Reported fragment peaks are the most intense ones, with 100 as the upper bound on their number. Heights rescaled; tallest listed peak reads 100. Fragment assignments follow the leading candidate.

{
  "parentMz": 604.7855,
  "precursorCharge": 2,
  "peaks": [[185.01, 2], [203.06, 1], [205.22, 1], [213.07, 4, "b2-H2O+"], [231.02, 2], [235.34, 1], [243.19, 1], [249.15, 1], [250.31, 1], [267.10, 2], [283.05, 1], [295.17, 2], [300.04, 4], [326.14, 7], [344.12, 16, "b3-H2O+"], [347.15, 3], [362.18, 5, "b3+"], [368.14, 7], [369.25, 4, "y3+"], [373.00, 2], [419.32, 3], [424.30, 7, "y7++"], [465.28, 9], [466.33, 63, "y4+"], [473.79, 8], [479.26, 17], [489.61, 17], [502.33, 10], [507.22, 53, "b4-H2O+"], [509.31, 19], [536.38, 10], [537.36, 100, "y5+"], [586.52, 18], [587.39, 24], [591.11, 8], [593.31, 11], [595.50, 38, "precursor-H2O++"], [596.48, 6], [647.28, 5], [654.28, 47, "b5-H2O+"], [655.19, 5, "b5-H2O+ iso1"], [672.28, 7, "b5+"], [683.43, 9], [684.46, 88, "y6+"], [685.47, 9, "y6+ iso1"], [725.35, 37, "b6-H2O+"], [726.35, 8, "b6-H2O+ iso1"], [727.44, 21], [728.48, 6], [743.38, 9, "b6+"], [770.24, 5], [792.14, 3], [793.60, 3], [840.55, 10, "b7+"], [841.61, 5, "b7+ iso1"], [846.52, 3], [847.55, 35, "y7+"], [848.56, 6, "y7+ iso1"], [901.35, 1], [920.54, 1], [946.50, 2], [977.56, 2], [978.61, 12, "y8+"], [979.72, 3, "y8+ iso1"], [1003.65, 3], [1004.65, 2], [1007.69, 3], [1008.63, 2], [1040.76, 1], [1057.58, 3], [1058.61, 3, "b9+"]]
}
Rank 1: ETMYFAPSMK(+4)
Estimated confidence: very high, 99%
PTMs: a SILAC label on K10
Theoretical neutral mass: 1207.5555 Da
Precursor mass error: +0.8 ppm
Protein match: H/ACA ribonucleoprotein complex non-core subunit NAF1 (NAF1, Q96HR8)

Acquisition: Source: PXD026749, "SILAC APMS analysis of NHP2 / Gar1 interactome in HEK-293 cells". Sample: Homo sapiens. enzyme=trypsin. Instrument for these spectra: LTQ Orbitrap Elite. The fragment scans are low resolution (about ±0.5 m/z).